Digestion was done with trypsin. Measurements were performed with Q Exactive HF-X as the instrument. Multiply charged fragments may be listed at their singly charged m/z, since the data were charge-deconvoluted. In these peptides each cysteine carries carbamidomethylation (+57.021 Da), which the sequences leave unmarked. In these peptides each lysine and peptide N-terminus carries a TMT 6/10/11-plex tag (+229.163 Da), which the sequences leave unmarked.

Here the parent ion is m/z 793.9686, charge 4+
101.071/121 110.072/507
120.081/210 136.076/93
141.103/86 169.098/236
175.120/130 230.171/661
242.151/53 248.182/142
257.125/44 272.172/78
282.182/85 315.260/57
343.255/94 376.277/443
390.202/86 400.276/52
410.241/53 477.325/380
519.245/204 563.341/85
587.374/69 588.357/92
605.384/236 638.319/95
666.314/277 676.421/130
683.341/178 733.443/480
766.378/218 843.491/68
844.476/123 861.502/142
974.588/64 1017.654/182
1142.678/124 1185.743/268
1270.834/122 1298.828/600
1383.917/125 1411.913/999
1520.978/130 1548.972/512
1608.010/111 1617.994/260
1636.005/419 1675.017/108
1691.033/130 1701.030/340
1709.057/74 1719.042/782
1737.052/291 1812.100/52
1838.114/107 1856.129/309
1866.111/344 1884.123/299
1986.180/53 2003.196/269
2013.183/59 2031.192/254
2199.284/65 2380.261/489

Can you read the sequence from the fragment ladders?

Precursor (4+) at m/z 793.9686: neutral mass 3171.845 Da.

y series from the C-terminal end, starting value H2O + H+ (19.018):
y1 376.277: +357.259 = K(+229.16)
y2 477.325: +101.048 = T
y3 605.384: +128.059 = Q
y4 676.421: +71.037 = A
y5 733.443: +57.022 = G
y6 861.502: +128.059 = Q
y7 974.588: +113.086 = L/I
y9 1142.678: +168.090 = possibly A + P (order not shown)
Gap from the last y ion to MH+: 2030.17 = an open gap

Stepping through the b ions from the N-terminus, beginning from a proton (1.007):
b1 343.255: +342.248 = L/I with the terminal +229.16
b2 400.276: +57.021 = G
b3 563.341: +163.065 = Y
b5 1017.654: +454.313 = possibly K(+229.16) + P (order not shown)
b7 1185.743: +168.089 = possibly A + P (order not shown)
b8 1298.828: +113.085 = L/I
b9 1411.913: +113.085 = L/I
b10 1548.972: +137.059 = H
b11 1636.005: +87.033 = S
b12 1737.052: +101.047 = T
b13 1884.123: +147.071 = F
b14 2031.192: +147.069 = F
b16 2199.284: +168.092 = possibly A + P (order not shown)

Result: LGY<gap 454.313><gap 168.089>LLHSTFF<gap 168.092>LQGAQTK, incomplete where a mass is shown. Mass does not tell L from I, so L stands for either.

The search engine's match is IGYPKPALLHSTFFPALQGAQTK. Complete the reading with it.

PK(+229.16) accounts for the 454.313 gap (calc. 454.311).
PA accounts for the 168.089 gap (calc. 168.090).
PA accounts for the 168.092 gap (calc. 168.090).
Its calculated mass is 3171.842 Da, and the precursor gives 3171.845.

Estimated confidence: 99%
Peak assignments: 1411.913 = b9, 1719.042 = b12-H2O, 230.171 = whole tag, 1298.828 = b8, 1548.972 = b10, 110.072 = Imm-H, 733.443 = y5, 376.277 = y1, 1636.005 = b11, 477.325 = y2, 1866.111 = b13-H2O, 1856.129 = a13, 1884.123 = b13, 1737.052 = b12, 2003.196 = a14, 1185.743 = b7, 1617.994 = b11-H2O, 2031.192 = b14, 169.098 = int. PA, 605.384 = y3, 120.081 = Imm-F, 1017.654 = b5, 861.502 = y6, 676.421 = y4, 1520.978 = a10, 1383.917 = a9, 1142.678 = y9, 844.476 = y6-NH3, 1270.834 = a8, 101.071 = Imm-Q, 1608.010 = a11, 343.255 = b1, 136.076 = Imm-Y, 588.357 = y3-NH3, 141.103 = int. PA-CO, 563.341 = b3, 282.182 = int. PAL, 1709.057 = a12, 587.374 = y3-H2O, 843.491 = y6-H2O, 2199.284 = b16, 974.588 = y7, 2013.183 = b14-H2O, 315.260 = a1, 410.241 = int. PALQ, 242.151 = int. LQ, 400.276 = b2, 257.125 = int. QGA